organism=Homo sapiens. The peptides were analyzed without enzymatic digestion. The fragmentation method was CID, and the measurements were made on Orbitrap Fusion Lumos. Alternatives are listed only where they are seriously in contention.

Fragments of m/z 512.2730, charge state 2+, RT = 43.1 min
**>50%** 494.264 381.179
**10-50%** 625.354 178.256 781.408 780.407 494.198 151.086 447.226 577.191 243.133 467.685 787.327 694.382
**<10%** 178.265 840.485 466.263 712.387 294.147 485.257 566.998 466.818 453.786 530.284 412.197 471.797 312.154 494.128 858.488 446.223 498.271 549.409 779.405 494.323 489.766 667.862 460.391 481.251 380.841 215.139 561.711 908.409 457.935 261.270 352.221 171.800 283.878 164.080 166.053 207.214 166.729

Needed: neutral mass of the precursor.
1022.531 Da, the result of (m/z minus 1.00728) times 2.

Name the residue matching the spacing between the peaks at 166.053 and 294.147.
The match is lysine (K): gap 128.094, residue mass 128.095.

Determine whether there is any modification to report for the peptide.
Yes, oxidation on M9.

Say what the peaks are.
{"y4": 494.264, "y3": 381.179, "b6-H2O": 625.354, "y7": 781.408, "b2": 243.133, "y6": 694.382, "b8-H2O": 840.485, "b7-H2O": 712.387, "y2": 294.147, "b5": 530.284, "b3-H2O": 312.154, "b8": 858.488, "a2": 215.139, "y1": 166.053}

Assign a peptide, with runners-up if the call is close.
EISSIISKM[Oxidation] (99%)

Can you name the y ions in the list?
y1, y2, y3, y4, y6 and y7.

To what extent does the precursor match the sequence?
The calculated m/z is 512.2732, so the error is -0.3 ppm.